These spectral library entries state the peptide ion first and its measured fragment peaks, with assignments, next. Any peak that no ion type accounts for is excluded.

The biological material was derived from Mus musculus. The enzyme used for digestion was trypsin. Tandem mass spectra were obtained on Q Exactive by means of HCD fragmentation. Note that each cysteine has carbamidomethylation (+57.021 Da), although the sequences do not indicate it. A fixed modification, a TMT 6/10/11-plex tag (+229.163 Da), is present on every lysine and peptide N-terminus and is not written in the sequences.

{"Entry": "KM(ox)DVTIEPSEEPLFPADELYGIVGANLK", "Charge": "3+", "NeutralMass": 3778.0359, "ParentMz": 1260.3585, "MZ": [120.081,136.076,141.102,167.082,169.097,183.149,185.092,209.092,211.144,217.082,227.103,230.170,245.077,284.124,296.124,314.135,346.125,358.161,358.212,376.276,413.167,425.249,443.177,489.360,525.307,526.251,540.231,581.850,587.429,603.403,646.371,674.440,731.461,785.492,802.935,830.531,849.492,867.455,915.982,943.618,948.560,985.613,1000.638,1162.692,1163.699,1227.737,1291.739], "height": [12,12,10,9,14,41,14,9,40,15,10,76,11,50,17,13,9,10,11,100,37,30,31,28,19,18,17,20,14,39,47,25,96,26,18,73,13,26,18,12,8,13,46,9,30,35,23], "ion": ["immonium F","immonium Y","internal PA-CO","internal PS-H2O","internal PA","internal PL-CO","internal PS","internal EP-H2O","internal PL","internal SE","internal EP","whole tag","internal DE","internal PAD","internal EPS-H2O","internal EPS","internal SEE","internal DEL","internal PLF","y1","internal PADE","b3²⁺","internal EPSE","y2","b5²⁺","internal PADEL","internal PSEEP","b6²⁺","b1","y3","b7²⁺","y4","y5","b3-CH4SO","b10²⁺","y6","b3","b11²⁺","b12²⁺","y7","b4","b5-CH4SO","y8","b6","y9","b7-CH4SO","b7"]}
Confidence: 99%

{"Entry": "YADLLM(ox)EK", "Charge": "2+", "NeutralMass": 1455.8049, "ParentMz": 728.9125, "MZ": [136.076,230.170,300.156,365.239,376.276,393.234,436.276,464.271,487.310,505.319,551.303,579.298,588.356,634.341,652.354,664.388,692.382,696.911,701.440,777.471,805.467,814.524,878.524,888.504,929.552,1000.589,1017.547], "height": [2,100,2,24,32,29,6,13,3,15,5,95,33,3,2,4,28,86,12,6,19,27,2,11,6,10,5], "ion": ["immonium Y","whole tag","internal ADL","a1","y1","b1","a2","b2","y2-H2O","y2","a3","b3","y3-CH4SO","y3-H2O","y3","a4","b4","parent-CH4SO²⁺","y4-CH4SO","a5","b5","y5-CH4SO","y5","b6-CH4SO","y6-CH4SO","y7-CH4SO","b7-CH4SO"]}
Confidence: 99%

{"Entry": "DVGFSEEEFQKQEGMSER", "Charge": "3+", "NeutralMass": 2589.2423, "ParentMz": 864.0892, "MZ": [102.055,120.081,158.092,175.119,189.087,217.082,230.170,345.197,391.192,416.270,444.266,501.287,579.256,620.359,648.358,708.298,734.873,735.384,836.354,855.404,855.904,858.416,993.474,1073.998,1074.502,1122.513,1123.527], "height": [9,22,15,63,4,10,100,74,4,18,15,20,39,17,24,9,15,11,10,39,45,12,14,4,9,12,13], "ion": ["immonium E","immonium F","y1-NH3","y1","internal SE-CO","internal SE","whole tag","b1","y3","a2","b2","b3","y5","a4","b4","y6","y10²⁺","b5","y7","y12-NH3²⁺","y12-NH3²⁺ isotope","parent-NH3³⁺","b7","y16²⁺","y16²⁺ isotope","b8","y17²⁺"]}
Confidence: 99%

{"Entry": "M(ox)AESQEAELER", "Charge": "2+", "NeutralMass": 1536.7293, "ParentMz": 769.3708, "MZ": [102.055,112.087,158.093,175.119,230.170,287.135,384.244,400.219,417.245,513.288,617.326,737.373,857.421,928.457,961.459,1057.499,1090.497,1161.541,1162.540], "height": [7,4,7,43,53,4,8,4,17,20,16,100,15,10,12,14,4,8,8], "ion": ["immonium E","immonium R-NH3","y1-NH3","y1","whole tag","y2-NH3","b2-CH4SO","y3-NH3","y3","b3-CH4SO","y5","parent-CH4SO²⁺","b6-CH4SO","b7-CH4SO","y8","b8-CH4SO","y9","y10","y10 isotope"]}
Confidence: 99%

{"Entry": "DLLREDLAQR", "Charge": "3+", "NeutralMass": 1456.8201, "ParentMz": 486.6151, "MZ": [101.072,102.056,112.087,158.093,175.119,200.103,230.171,286.151,303.179,345.198,364.237,374.215,428.757,430.288,458.282,542.815,557.323,571.367,578.332,602.326,642.363,710.442,713.358,731.369,870.445,954.512], "height": [15,12,26,23,100,10,17,20,9,95,13,31,7,17,73,25,34,30,22,20,7,14,9,19,8,10], "ion": ["immonium Q","immonium E","immonium R-NH3","y1-NH3","y1","internal AQ","whole tag","y2-NH3","y2","b1","b4²⁺","y3","b5²⁺","a2","b2","b7²⁺","y9²⁺","b3","b8²⁺","y5","b9²⁺","b4-NH3","y6-H2O","y6","y7-NH3","b6-NH3"]}
Confidence: 99%